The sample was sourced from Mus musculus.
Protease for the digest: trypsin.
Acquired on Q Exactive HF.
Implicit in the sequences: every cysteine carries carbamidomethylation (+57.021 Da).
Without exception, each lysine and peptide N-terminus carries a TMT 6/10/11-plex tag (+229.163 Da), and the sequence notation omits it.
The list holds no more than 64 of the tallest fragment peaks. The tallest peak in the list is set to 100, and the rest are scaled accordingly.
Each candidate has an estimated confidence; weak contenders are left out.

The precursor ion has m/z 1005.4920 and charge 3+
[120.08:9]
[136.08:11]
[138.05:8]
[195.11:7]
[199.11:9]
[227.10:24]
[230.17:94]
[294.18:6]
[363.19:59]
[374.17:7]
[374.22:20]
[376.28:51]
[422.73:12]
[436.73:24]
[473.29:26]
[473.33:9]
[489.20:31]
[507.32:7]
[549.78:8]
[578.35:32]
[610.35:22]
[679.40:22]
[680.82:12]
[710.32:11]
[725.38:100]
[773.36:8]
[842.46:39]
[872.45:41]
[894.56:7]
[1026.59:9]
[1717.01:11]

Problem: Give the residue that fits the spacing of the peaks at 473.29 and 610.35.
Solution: The gap comes to 137.06. The residue that fits is histidine (H), residue mass 137.06.

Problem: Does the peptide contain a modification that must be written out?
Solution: No, nothing to report.

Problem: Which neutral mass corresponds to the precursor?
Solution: Multiplying (m/z − 1.00728) by 3 gives a neutral mass of 3013.454 Da.

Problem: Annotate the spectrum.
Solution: 376.28 (y1 +K), 507.32 (y2 +M), 578.35 (y3 +A), 679.40 (y4 +T), 842.46 (y5 +Y), 1026.59 (y7 +AL), 374.22 (b2 +GS), 473.29 (b3 +V), 610.35 (b4 +H), 725.38 (b5 +D), 363.19 (b5^2), 872.45 (b6 +F), 436.73 (b6^2), 549.78 (b8^2 +PE), 680.82 (b10^2 +FD), 773.36 (b12^2 +AN), 199.11 (int PE-CO), 227.10 (int PE), 374.17 (int FPE), 489.20 (int DFPE), 120.08 (imm. F), 136.08 (imm. Y), 230.17 (whole tag)

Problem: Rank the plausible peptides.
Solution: GSVHDFPEFDANQDAEALYTAMK (very strong, 99%)